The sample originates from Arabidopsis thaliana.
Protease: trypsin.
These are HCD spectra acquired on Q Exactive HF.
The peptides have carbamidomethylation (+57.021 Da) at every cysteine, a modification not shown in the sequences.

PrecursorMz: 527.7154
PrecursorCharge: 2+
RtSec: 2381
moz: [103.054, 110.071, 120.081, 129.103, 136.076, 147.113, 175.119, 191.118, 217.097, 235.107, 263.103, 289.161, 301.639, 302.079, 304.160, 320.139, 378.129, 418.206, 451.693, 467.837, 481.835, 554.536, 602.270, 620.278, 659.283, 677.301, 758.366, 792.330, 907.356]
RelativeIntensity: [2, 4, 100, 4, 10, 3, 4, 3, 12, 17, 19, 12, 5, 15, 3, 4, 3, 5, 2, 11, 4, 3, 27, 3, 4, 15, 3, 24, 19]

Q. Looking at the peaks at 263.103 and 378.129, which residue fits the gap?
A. Between the peaks lies a gap of 115.026, matching aspartate (D), for which the residue mass is 115.027.

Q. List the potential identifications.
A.
#1 FDDGW[+15.9949]ENR - good, 90%

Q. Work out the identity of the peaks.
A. immonium F (120.081); y1 (175.119); a2 (235.107); b2 (263.103); y2 (289.161); y4-H2O^2 (301.639); b3 (378.129); y3 (418.206); y4-H2O (602.270); y4 (620.278); y5-H2O (659.283); y5 (677.301); y6 (792.330); y7 (907.356)

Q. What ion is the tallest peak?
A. At m/z 120.081: immonium F, corresponding to the immonium ion of phenylalanine.